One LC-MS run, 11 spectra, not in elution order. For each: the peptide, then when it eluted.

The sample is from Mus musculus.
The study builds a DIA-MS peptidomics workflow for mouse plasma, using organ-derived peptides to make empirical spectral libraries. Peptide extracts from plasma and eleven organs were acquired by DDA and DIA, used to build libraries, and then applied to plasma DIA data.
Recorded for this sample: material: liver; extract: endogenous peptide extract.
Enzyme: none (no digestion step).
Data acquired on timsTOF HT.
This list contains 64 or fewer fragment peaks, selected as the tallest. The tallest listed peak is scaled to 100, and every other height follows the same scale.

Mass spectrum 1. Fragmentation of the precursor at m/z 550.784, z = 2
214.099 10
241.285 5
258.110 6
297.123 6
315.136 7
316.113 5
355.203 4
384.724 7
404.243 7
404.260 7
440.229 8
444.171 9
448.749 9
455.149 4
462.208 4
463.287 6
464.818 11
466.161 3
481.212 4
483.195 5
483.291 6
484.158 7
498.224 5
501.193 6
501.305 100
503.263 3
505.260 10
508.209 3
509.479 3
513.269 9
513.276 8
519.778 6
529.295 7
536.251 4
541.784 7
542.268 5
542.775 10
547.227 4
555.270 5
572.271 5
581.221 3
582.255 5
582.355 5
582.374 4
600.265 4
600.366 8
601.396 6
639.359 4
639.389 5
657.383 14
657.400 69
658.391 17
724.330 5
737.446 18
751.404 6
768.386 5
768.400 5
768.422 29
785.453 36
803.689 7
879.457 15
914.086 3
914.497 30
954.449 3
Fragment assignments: int. EQ (258.110) | b3 (316.113) | y3 (404.243) | b4 (444.171) | y8-H2O++ (448.749) | y4-H2O (483.291) | b5-NH3 (484.158) | b5 (501.193) | y4 (501.305) | y9-H2O++ (513.269) | precursor-H2O++ (541.784) | precursor-NH3++ (542.268) | b6-H2O (582.255) | y5-H2O (582.355) | b6 (600.265) | y5 (600.366) | y6-H2O (639.389) | y6 (657.400) | y7-NH3 (768.422) | y7 (785.453) | y8 (914.497) | b9 (954.449)
Interpretation: GEEQGVPKEK (very strong, 99%)
RT: 5.5 min

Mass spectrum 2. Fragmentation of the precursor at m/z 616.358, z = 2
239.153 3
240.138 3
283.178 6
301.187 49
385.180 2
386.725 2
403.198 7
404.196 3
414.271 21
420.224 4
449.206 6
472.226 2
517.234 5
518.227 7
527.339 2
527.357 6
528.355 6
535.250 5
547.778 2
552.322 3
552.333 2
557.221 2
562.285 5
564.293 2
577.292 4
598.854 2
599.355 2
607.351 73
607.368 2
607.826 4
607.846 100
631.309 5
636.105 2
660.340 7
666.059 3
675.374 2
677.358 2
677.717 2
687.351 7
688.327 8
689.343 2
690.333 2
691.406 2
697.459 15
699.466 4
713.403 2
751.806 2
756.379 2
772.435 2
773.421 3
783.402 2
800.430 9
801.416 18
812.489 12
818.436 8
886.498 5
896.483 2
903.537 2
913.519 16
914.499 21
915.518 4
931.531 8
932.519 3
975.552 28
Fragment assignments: b2-H2O (239.153) | b2-NH3 (240.138) | y3-H2O (283.178) | y3 (301.187) | b3-NH3 (403.198) | y4 (414.271) | b3 (420.224) | int. YDGI (449.206) | b4-H2O (517.234) | b4-NH3 (518.227) | y5 (527.357) | b4 (535.250) | y10++ (552.322) | precursor-H2O++ (607.351) | precursor-NH3++ (607.846) | b6-H2O (687.351) | b6-NH3 (688.327) | y7 (697.459) | b7-H2O (800.430) | b7-NH3 (801.416) | y8 (812.489) | b7 (818.436) | a8 (903.537) | b8-H2O (913.519) | b8-NH3 (914.499) | b8 (931.531) | y9 (975.552)
Interpretation: QKYDGIILPGK (very strong, 99%)
RT: 22.4 min

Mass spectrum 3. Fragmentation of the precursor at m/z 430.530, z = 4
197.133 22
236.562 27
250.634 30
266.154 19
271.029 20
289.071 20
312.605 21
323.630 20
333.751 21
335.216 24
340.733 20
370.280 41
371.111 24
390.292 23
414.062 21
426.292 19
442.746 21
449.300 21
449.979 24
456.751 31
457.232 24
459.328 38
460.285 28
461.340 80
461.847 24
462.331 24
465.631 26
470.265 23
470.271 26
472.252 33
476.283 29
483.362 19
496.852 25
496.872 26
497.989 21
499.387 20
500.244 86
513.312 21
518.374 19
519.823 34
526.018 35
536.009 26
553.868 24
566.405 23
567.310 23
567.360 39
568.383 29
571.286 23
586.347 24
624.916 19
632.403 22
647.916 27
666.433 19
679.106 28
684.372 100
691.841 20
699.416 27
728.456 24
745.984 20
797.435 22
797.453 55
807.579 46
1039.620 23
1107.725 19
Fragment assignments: int. KLK (370.280) | a4 (472.252) | b4 (500.244) | y9++ (518.374) | b9++ (519.823) | y14+++ (536.009) | b10-H2O++ (567.360) | y5 (568.383) | b6 (684.372) | y13++ (745.984) | b7 (797.453)
Interpretation: LDRDIALLKLKKPVP (very strong, 99%)
RT: 26.8 min

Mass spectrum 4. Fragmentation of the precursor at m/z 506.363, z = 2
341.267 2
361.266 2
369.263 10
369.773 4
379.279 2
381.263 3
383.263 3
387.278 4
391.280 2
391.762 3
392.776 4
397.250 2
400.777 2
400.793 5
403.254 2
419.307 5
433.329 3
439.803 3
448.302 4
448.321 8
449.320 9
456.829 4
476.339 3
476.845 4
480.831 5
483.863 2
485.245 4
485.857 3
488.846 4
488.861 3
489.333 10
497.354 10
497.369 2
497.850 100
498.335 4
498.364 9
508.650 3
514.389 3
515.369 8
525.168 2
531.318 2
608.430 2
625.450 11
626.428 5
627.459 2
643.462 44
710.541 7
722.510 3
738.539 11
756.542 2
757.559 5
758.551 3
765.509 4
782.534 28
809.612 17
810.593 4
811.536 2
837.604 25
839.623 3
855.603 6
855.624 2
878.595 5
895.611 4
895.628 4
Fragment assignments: a3 (341.267) | b3 (369.263) | b6++ (369.773) | y3 (387.278) | b7++ (419.307) | y7-NH3++ (448.321) | y7++ (456.829) | b4 (497.354) | precursor-NH3++ (497.850) | y4 (515.369) | b5-NH3 (608.430) | b5 (625.450) | y5 (643.462) | a6 (710.541) | b6 (738.539) | y6-NH3 (782.534) | a7 (809.612) | b7 (837.604) | y7-NH3 (895.628)
Interpretation: VIRKKLVR (very strong, 99%)
RT: 5.2 min

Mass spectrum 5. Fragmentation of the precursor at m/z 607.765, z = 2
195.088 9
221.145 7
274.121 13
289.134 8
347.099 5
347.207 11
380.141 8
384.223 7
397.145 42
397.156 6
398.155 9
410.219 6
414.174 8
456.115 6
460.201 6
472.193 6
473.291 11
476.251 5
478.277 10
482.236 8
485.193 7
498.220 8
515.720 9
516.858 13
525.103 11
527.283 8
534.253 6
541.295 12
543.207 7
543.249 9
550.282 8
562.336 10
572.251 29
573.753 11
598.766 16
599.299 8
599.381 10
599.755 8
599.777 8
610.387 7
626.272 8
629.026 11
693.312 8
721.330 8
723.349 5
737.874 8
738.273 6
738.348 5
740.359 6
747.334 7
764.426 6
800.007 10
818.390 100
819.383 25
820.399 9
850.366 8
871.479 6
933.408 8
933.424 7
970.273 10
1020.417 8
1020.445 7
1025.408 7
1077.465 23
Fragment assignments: b2 (195.088) | y3 (347.207) | b4 (397.145) | y4 (476.251) | b10++ (485.193) | precursor-H2O++ (598.766) | y7 (721.330) | y8 (818.390) | y9 (933.408) | y10 (1020.445) | y11 (1077.465)
Interpretation: HGSDPGGMETRA (very strong, 99%)
RT: 6.3 min

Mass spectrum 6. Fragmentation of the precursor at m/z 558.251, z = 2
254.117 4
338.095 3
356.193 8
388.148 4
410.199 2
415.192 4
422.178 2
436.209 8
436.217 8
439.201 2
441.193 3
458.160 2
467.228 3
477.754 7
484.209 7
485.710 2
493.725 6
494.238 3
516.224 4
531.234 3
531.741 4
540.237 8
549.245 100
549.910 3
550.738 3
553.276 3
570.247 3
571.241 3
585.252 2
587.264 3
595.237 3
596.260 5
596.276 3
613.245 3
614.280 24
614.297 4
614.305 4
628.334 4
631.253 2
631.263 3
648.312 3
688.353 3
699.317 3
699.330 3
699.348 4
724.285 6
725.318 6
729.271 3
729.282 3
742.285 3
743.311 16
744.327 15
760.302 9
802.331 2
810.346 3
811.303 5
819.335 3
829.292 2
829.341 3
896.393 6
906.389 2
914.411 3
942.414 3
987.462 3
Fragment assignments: y3 (356.193) | y7++ (436.209) | y4-H2O (467.228) | b4-H2O (484.209) | y8++ (493.725) | precursor-H2O++ (549.245) | y5-H2O (596.260) | b5-H2O (613.245) | y5 (614.280) | b5 (631.253) | y6-H2O (725.318) | b6-H2O (742.285) | y6 (743.311) | b6 (760.302) | b8-H2O (942.414)
Interpretation: EDKEEESLH (very strong, 99%)
RT: 5.6 min

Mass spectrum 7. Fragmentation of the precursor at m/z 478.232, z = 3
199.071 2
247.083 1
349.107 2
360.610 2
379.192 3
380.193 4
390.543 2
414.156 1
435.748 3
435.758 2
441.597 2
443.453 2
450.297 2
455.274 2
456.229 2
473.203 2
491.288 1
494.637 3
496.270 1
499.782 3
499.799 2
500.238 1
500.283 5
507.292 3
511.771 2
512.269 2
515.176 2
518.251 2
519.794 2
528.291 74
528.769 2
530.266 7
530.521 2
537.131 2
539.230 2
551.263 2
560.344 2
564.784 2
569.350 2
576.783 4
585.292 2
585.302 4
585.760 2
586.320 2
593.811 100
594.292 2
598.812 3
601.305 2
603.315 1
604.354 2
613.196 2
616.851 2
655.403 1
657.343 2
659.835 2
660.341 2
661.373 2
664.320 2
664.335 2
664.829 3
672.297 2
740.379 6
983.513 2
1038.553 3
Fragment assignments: y8++ (435.748) | int. GQLR (455.274) | y9++ (499.782) | y10++ (528.291) | y5 (530.266) | y11-NH3++ (585.292) | y11++ (593.811) | y6 (601.305) | y7-NH3 (740.379) | y10-NH3 (1038.553)
Interpretation: DMMGQLRAPSNGR (very strong, 99%)
RT: 18.0 min

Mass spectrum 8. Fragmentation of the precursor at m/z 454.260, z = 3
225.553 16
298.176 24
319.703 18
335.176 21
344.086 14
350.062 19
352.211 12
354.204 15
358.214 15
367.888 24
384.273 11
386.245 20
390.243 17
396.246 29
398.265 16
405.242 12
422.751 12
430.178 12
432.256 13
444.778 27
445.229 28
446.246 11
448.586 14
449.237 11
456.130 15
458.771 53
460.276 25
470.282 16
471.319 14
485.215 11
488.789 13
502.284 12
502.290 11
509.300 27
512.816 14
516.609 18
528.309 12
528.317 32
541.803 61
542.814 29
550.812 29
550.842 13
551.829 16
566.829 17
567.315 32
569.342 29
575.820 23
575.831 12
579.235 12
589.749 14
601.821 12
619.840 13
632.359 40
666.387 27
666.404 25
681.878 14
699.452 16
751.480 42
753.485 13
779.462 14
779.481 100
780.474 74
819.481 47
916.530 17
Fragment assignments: int. PSL (298.176) | b7++ (390.243) | y4 (445.229) | precursor-NH3+++ (448.586) | b8++ (458.771) | b10-H2O++ (541.803) | b10++ (550.812) | y10++ (575.820) | y11++ (632.359) | b6 (666.387) | a7 (751.480) | b7 (779.481) | b8 (916.530)
Interpretation: PLARDLLHPSLE (very strong, 99%)
RT: 28.9 min

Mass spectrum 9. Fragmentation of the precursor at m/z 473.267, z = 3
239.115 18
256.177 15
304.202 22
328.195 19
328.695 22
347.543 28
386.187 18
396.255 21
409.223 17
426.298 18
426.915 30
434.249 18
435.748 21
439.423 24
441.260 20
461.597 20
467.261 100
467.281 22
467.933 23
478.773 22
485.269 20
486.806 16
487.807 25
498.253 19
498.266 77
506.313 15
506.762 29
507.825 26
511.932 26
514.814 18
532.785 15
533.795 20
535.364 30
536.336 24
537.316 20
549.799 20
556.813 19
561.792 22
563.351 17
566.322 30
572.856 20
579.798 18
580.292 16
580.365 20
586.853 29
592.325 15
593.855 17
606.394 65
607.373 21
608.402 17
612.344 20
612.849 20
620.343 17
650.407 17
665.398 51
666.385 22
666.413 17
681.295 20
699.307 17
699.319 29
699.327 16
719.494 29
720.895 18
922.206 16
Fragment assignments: b2 (239.115) | b3 (386.187) | precursor-H2O+++ (467.261) | y4 (535.364) | b10++ (579.798) | y5 (606.394) | b6-H2O (681.295) | b6 (699.307) | y6 (719.494)
Interpretation: HTFSPEIAKFLK (very strong, 99%)
RT: 29.7 min

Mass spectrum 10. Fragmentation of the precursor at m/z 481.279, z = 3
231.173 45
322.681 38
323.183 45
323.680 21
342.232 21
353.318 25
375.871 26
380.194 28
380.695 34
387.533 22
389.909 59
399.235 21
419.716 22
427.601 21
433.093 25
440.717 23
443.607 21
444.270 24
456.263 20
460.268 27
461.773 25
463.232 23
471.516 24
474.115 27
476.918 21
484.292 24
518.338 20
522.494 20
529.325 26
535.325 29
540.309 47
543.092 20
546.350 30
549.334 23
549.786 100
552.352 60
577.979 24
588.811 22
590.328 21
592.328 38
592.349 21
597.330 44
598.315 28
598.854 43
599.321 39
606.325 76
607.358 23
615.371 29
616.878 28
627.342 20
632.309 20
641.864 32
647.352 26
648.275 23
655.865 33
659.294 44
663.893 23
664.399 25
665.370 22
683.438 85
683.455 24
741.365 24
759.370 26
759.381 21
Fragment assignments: y2 (231.173) | b5++ (322.681) | y6++ (342.232) | b6++ (380.194) | b7-H2O++ (419.716) | int. PFRK (529.325) | b9++ (549.786) | int. PNKLV (552.352) | b10-H2O++ (597.330) | b10++ (606.325) | y10++ (615.371) | b11-NH3++ (647.352) | b11++ (655.865) | y11++ (663.893) | y11++ iso1 (664.399) | y6 (683.438) | b6-H2O (741.365) | b6 (759.381)
Interpretation: DPFRKDPNKLVL (very strong, 99%)
RT: 23.8 min

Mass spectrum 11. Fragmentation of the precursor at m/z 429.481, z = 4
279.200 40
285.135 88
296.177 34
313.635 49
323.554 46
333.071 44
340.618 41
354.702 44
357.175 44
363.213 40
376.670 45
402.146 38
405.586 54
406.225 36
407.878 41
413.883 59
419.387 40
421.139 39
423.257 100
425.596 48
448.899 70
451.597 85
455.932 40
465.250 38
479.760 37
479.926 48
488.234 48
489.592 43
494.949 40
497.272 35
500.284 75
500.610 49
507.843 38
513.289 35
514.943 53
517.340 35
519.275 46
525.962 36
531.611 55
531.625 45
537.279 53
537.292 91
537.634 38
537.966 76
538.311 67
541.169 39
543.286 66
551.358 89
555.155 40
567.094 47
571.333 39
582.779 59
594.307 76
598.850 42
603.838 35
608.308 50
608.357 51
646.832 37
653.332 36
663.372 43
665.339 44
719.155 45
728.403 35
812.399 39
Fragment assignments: y6++ (406.225) | y3 (423.257) | y7++ (479.760) | y11+++ (500.284) | y12+++ (543.286) | y4 (551.358) | b9++ (582.779) | y9-H2O++ (598.850) | b10++ (646.832) | y5-NH3 (663.372)
Interpretation: SEFHKKFMEKYIK (strong, 95%)
RT: 12.8 min